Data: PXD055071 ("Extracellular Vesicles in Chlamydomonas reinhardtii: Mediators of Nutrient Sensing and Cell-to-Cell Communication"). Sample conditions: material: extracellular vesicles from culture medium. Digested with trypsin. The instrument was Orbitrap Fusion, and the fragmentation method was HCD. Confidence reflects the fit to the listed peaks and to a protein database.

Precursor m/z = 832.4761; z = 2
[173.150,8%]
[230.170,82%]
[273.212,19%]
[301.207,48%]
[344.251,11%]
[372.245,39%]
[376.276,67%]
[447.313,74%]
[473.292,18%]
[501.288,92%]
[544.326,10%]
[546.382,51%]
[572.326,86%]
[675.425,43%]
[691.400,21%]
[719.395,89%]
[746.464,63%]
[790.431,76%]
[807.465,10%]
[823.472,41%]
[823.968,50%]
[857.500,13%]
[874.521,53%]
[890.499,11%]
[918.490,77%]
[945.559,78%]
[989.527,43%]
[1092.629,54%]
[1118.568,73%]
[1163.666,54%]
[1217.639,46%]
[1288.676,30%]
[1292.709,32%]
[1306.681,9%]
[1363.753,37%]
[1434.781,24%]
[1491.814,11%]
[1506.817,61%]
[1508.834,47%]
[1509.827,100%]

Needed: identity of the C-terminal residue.
Lysine, symbol K.

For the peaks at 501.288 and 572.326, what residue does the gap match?
The gap equals 71.038 and corresponds to alanine (A), which has a residue mass of 71.037.

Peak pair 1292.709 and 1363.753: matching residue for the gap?
The difference is 71.044, which corresponds to alanine (A), residue mass 71.037.

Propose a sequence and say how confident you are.
1. [+229.1629]-AAEAFAQAEVAK[+229.1629]: secure

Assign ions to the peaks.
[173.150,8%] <unassigned>
[230.170,82%] <tag ion>
[273.212,19%] <a1+>
[301.207,48%] <b1+>
[344.251,11%] <a2+>
[372.245,39%] <b2+>
[376.276,67%] <y1+>
[447.313,74%] <y2+>
[473.292,18%] <a3+>
[501.288,92%] <b3+>
[544.326,10%] <unassigned>
[546.382,51%] <y3+>
[572.326,86%] <b4+>
[675.425,43%] <y4+>
[691.400,21%] <a5+>
[719.395,89%] <b5+>
[746.464,63%] <y5+>
[790.431,76%] <b6+>
[807.465,10%] <unassigned>
[823.472,41%] <precursor-H2O++>
[823.968,50%] <precursor-NH3++>
[857.500,13%] <y6-NH3+>
[874.521,53%] <y6+>
[890.499,11%] <a7+>
[918.490,77%] <b7+>
[945.559,78%] <y7+>
[989.527,43%] <b8+>
[1092.629,54%] <y8+>
[1118.568,73%] <b9+>
[1163.666,54%] <y9+>
[1217.639,46%] <b10+>
[1288.676,30%] <b11+>
[1292.709,32%] <y10+>
[1306.681,9%] <unassigned>
[1363.753,37%] <y11+>
[1434.781,24%] <unassigned>
[1491.814,11%] <unassigned>
[1506.817,61%] <unassigned>
[1508.834,47%] <unassigned>
[1509.827,100%] <unassigned>

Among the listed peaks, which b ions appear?
b1, b2, b3, b4, b5, b6, b7, b8, b9, b10 and b11.

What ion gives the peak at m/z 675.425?
m/z 675.425 is identified as y4+, representing the last 4 residues (EVAK), charge 1+.